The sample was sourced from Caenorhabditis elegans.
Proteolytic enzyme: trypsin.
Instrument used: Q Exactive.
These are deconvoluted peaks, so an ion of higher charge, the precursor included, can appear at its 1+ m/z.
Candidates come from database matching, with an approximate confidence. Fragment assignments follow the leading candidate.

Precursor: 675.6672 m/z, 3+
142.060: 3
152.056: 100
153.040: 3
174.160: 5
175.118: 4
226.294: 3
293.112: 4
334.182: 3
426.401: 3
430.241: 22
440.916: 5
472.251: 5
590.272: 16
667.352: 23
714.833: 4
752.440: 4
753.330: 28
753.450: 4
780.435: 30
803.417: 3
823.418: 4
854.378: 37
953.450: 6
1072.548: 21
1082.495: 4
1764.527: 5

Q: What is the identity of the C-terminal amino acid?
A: Arginine, symbol R.

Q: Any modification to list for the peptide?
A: Yes, list carbamidomethylation on C13.

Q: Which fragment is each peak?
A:
175.12	y1 +R
430.24	y4 +PTG
590.27	y5 +C(cam)
753.33	y6 +Y
854.38	y7 +T
953.45	y8 +V
1082.50	y9 +E
667.35	b6
334.18	b6^2
780.44	b7 +I
472.25	b8^2 +Y
1072.55	b9 +E
752.44	a7
293.11	int YE

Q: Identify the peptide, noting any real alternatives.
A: ARPEVNIYEVTYC(cam)PTGR
Confidence in the match: almost certain

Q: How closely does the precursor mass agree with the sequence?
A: Computed m/z 675.6668, giving +0.6 ppm error.

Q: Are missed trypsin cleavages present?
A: Zero.

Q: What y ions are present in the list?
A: y1, y4, y5, y6, y7, y8 and y9.